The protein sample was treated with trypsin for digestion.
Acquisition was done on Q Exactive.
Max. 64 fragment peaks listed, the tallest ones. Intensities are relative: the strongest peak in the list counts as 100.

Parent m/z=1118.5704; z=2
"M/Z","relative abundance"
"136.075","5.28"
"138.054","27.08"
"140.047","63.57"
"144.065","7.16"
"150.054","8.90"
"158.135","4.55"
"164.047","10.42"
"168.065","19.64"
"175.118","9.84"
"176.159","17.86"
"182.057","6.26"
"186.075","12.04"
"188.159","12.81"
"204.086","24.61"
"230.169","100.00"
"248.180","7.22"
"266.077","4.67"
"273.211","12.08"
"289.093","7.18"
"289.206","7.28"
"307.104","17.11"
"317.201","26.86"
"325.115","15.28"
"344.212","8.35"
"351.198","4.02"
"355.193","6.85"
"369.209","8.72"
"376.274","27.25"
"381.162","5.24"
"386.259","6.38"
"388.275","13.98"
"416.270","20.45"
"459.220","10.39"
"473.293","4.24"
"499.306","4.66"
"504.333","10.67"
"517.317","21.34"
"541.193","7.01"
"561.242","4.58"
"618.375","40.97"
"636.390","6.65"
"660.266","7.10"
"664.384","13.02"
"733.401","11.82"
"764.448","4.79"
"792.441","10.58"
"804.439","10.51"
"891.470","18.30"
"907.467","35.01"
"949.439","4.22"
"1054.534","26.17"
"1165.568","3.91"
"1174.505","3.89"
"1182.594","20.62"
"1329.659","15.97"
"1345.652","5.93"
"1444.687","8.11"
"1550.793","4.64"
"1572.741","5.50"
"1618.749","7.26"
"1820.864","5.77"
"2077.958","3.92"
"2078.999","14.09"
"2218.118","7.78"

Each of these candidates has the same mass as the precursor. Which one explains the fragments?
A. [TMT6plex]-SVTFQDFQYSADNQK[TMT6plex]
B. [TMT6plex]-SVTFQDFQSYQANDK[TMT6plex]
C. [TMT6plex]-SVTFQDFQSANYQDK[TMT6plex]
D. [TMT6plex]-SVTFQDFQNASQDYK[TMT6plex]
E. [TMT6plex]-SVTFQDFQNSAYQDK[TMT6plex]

A fits best. The b and y ions that match come to 20 for A, 14 for B, 13 for C, 13 for D and 13 for E.

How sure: 99%
Annotated peaks: y1 at 376.274, y2 at 504.333, y3 at 618.375, y4 at 733.401, y5 at 804.439, y6 at 891.470, y9 at 1329.659, y10 at 1444.687, y11 at 1572.741, y13 at 1820.864, b1 at 317.201, b2 at 416.270, b3 at 517.317, b4 at 664.384, b5 at 792.441, b6 at 907.467, b7 at 1054.534, b8 at 1182.594, b9 at 1345.652, b12 at 1618.749, b3-H2O at 499.306, b8-NH3 at 1165.568, a1 at 289.206, a2 at 388.275, a4 at 636.390, a5 at 764.448, imm Y at 136.075, whole tag at 230.169